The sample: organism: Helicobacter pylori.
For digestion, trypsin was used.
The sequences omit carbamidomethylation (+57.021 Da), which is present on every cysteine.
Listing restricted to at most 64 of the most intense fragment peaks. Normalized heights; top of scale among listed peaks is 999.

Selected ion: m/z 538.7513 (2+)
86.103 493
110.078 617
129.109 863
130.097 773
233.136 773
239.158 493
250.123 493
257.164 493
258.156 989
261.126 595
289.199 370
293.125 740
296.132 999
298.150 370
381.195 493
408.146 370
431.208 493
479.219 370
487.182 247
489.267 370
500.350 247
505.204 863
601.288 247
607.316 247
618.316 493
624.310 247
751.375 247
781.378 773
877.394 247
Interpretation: (-17.03)-QSPYEDVQK [90%]
Monoisotopic mass: 1075.4822 Da | Error: +5.4 ppm | Backbone bonds with an ion: 3 of 8 | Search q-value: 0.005 | Precursor neutral mass: 1075.488 Da
Fragment annotation:
781.378,y(6)
431.208,y(7)-NH3++
618.316,y(5)
489.267,y(4)
601.288,y(5)-NH3